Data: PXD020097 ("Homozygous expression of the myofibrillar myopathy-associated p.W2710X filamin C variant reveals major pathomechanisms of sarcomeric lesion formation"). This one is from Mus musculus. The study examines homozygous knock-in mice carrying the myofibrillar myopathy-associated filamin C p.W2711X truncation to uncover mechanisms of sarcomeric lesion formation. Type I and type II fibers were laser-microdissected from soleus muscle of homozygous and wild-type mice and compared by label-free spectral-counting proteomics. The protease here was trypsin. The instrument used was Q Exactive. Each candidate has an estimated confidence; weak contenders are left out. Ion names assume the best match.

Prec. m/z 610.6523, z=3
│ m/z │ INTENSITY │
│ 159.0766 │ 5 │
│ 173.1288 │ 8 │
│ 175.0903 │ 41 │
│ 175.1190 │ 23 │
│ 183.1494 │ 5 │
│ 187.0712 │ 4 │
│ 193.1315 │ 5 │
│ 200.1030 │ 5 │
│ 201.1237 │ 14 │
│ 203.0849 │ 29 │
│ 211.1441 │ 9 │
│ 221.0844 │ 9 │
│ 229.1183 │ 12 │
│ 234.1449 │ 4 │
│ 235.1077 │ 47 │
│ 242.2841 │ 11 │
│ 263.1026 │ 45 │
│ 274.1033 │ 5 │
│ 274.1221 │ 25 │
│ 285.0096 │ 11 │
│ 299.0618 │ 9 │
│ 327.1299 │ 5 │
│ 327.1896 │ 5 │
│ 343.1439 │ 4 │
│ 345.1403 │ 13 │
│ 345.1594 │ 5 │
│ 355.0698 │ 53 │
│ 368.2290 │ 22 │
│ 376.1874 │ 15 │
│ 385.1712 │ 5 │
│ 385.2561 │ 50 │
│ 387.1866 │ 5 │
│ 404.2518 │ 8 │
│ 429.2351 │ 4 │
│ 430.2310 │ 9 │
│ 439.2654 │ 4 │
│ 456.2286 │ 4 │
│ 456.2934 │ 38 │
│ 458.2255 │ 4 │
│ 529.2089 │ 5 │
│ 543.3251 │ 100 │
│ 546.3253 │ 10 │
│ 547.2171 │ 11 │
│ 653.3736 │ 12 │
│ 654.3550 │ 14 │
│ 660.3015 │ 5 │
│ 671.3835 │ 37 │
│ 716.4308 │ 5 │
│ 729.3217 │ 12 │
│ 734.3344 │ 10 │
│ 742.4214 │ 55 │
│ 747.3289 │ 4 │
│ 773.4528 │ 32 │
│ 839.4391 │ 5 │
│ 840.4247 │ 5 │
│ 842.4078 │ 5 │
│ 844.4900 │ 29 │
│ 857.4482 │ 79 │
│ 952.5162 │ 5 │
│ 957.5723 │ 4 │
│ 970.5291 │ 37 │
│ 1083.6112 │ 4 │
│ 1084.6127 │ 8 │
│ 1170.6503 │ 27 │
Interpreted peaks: y_5 at 543.3251, y_8 at 857.4482, y_7 at 742.4214, y_3 at 385.2561, a_2 at 175.0903, y_4 at 456.2934, y_6 at 671.3835, y_9 at 970.5291, b_2 at 203.0849, y_11 at 1170.6503, b_3 at 274.1221, y_1 at 175.1190, y_3-NH3 at 368.2290, y_6-NH3 at 654.3550, int. IS at 201.1237, int. AASD at 345.1403, int. DI at 229.1183, y_6-H2O at 653.3736, b_8-H2O at 729.3217, b_6 at 547.2171, int. PL at 211.1441, int. IS-CO at 173.1288, y_3++ at 193.1315, b_9-H2O at 842.4078, y_8-H2O at 839.4391, int. PL-CO at 183.1494, b_7 at 660.3015, y_8-NH3 at 840.4247, int. AQ at 200.1030, b_4 at 345.1594, int. ASDI at 387.1866, int. ASD at 274.1033, b_6-H2O at 529.2089, int. AS at 159.0766, y_6-H2O++ at 327.1896, y_9-H2O at 952.5162, int. DA at 187.0712, b_8 at 747.3289, y_10 at 1083.6112, int. DISL at 429.2351, y_4-NH3 at 439.2654
Putative peptide: AMAASDISLLDAQSAPLR
Posterior probability: 99%
Mods: none
Precursor error: -0.1 ppm
Share of listed intensity explained: 69%
Bonds covered: 14 of 17
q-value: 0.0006
Source protein: Beta-lactoglobulin (LGB, P02754)
Location: 39-56
Measured neutral mass: 1828.935 Da
Specificity: one end was not made by the enzyme
Stretches of unproven order: A1-M2, S5-D6, P16-L17